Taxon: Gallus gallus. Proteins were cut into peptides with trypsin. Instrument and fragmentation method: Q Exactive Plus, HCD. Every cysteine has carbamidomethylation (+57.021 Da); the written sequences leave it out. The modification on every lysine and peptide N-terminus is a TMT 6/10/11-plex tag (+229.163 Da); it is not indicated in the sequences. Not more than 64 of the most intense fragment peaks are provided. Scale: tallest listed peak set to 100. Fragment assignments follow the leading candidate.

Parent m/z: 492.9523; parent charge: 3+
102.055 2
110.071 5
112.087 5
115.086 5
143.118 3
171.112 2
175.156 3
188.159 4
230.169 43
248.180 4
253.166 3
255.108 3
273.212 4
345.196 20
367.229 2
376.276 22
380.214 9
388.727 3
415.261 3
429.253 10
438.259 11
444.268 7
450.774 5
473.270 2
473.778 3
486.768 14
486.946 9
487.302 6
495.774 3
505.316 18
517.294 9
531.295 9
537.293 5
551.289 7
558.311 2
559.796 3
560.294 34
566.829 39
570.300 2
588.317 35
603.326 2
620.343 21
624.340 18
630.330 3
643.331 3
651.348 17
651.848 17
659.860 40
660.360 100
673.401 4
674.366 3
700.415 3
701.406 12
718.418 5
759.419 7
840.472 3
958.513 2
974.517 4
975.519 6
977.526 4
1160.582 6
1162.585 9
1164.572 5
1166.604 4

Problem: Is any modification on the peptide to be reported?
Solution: No reportable modification.

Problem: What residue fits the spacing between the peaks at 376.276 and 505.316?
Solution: The gap comes to 129.040. The residue that fits is glutamate (E), residue mass 129.043.

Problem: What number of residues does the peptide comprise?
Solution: Residues: 9.

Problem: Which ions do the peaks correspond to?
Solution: immonium E = 102.055; immonium R-NH3 = 112.087; int(GL-CO) = 143.118; int(GL) = 171.112; tag ion = 230.169; y2 2+ = 253.166; b1 = 345.196; y1 = 376.276; y4-NH3 2+ = 380.214; y4 2+ = 388.727; b6 2+ = 429.253; b2 = 444.268; y6 2+ = 473.778; b7 2+ = 486.768; p-H2O 3+ = 486.946; y2-H2O = 487.302; y2 = 505.316; y7 2+ = 517.294; b3 = 531.295; b8 2+ = 551.289; y8-NH3 2+ = 558.311; y8 2+ = 566.829; b4-H2O = 570.300; b4 = 588.317; y3 = 620.343; b5 = 701.406; y4-NH3 = 759.419; b6-NH3 = 840.472

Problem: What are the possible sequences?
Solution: DVSGLRDEK
Confidence: secure, 99%
Other contenders: none

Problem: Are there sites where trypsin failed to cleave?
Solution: The count is 1, after R6.

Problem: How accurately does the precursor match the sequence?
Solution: The deviation from the calculated m/z of 492.9523 is +0.1 ppm.